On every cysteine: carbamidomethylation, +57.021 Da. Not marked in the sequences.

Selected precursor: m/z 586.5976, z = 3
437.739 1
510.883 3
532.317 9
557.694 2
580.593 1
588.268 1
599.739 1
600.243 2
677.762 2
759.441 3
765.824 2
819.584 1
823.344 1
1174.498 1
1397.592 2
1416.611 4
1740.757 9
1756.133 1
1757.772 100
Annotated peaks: 1757.772 (precursor), 532.317 (y_5), 510.883 (y_14(3+)), 759.441 (y_7), 1397.592 (y_13-H2O), 765.824 (y_14(2+)), 580.593 (precursor-H2O(3+)), 1174.498 (y_10), 437.739 (y_8(2+))
Top hit: LNDPSGDFDNLGATKR plus a calcium ion in place of two protons (+37.947 Da), site not determined
Match probability: 0.40

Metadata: organism=Caulobacter vibrioides NA1000. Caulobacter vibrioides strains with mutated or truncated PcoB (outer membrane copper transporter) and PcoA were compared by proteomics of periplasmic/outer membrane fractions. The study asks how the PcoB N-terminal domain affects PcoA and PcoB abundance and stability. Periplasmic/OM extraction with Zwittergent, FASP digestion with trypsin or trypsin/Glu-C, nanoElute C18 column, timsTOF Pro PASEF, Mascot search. The sample: strain: NA1000; medium: PYE. enzyme=trypsin. Instrument: timsTOF Pro.